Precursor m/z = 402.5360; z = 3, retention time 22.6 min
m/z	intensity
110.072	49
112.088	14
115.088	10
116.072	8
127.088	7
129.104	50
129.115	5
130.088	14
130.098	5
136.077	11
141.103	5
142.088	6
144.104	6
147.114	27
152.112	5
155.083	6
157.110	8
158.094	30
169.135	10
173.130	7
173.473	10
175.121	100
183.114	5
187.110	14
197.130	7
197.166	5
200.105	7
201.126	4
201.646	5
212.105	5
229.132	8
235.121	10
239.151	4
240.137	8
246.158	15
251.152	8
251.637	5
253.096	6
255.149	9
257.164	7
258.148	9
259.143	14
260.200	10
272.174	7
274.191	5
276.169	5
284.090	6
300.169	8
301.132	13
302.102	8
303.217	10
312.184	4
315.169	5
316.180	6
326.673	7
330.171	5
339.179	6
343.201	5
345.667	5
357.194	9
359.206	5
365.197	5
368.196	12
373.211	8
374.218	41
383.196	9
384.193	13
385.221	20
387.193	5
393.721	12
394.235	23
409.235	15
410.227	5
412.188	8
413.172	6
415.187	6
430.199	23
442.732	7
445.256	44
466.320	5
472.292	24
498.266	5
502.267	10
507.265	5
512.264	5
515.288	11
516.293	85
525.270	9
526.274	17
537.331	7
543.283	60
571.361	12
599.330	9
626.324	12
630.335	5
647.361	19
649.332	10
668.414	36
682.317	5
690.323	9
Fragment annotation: 112.088 is imm. R-NH3; 129.115 is imm. R; 157.110 is y1-H2O; 158.094 is y1-NH3; 175.121 is y1; 229.132 is y2-NH3; 240.137 is b2-H2O; 246.158 is y2; 258.148 is b2; 284.090 is EGD-H2O internal; 302.102 is EGD internal; 315.169 is b3; 345.667 is b6^2+; 357.194 is y3-NH3; 374.218 is y3; 412.188 is b4-H2O; 413.172 is b4-NH3; 415.187 is EGDL internal; 430.199 is b4; 445.256 is y4; 515.288 is a5; 516.293 is y5; 525.270 is b5-H2O; 543.283 is b5; 599.330 is y6-CH4SO; 626.324 is b6-CH4SO; 690.323 is b6
Possible sequences:
1. KEGDLM(+15.99)AAQAR | 99%
PTMs: oxidation on M6 | Molecular formula: C48H84N16O18S | Calculated mass: 1204.5870 Da | Precursor mass error: -0.7 ppm | Intensity explained: 43% | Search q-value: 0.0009 | Precursor neutral mass: 1204.586 Da | Residues the ladder does not order: K1-E2

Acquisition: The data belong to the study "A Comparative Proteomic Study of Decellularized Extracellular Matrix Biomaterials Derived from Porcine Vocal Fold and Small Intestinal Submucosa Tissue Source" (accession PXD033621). Biological source: Sus scrofa. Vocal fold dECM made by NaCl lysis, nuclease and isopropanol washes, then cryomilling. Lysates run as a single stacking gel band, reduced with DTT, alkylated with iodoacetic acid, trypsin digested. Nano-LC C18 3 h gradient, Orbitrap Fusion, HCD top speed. The sample: material: small intestinal submucosa; treatment: decellularized (commercial). Proteins were proteolysed with trypsin. Source instrument: Orbitrap Fusion.